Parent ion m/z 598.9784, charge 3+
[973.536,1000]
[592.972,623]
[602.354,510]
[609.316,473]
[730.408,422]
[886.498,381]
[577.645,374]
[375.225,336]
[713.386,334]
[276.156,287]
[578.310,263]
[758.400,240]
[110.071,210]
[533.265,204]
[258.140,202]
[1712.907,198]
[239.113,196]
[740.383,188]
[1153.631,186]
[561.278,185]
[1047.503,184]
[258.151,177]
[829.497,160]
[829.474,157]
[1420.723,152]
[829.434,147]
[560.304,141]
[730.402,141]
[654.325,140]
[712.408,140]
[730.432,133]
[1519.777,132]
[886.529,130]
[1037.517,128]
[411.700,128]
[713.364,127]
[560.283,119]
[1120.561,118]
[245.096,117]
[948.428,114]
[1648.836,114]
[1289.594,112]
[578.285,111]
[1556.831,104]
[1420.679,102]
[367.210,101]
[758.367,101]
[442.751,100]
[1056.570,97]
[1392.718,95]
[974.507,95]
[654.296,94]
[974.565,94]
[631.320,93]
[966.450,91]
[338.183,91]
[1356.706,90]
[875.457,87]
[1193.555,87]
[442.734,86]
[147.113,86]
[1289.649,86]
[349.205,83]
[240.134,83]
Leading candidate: HTKPNPM(+15.99)SGVQGGIVEK
ID confidence: 99%
Runners-up: n/a
Modified residues: oxidation on M7 | Elemental formula: C76H127N23O25S | Share of listed intensity explained: 75% | Backbone bonds with an ion: 13 of 16 | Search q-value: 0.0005
Fragment ions: 973.54 y10; 592.97 p-18^3+; 602.35 y6; 609.32 y12^2+; 730.41 y7; 886.50 y9; 577.65 p-64^3+; 375.23 y3; 713.39 y7-17; 276.16 y2; 578.31 b5; 758.40 b7-64; 110.07 H immonium; 533.27 b10^2+; 258.14 y2-18; 239.11 b2; 1153.63 y12-64; 561.28 b5-17; 1047.50 b10-18; 829.47 y8; 829.43 y16^2+; 560.30 b5-18; 712.41 y7-18; 1519.78 b15; 411.70 b7^2+; 1120.56 y11; 245.10 int(PM(+15.99)); 948.43 b9-18; 1648.84 b16; 1289.59 b13-18; 1556.83 y15; 1420.68 b14; 367.21 b3; 1056.57 y11-64; 966.45 b9; 338.18 b6^2+; 1356.71 b14-64; 1193.56 b11; 147.11 y1

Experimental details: The digest was prepared with trypsin. What were the spectra measured on? Q Exactive HF.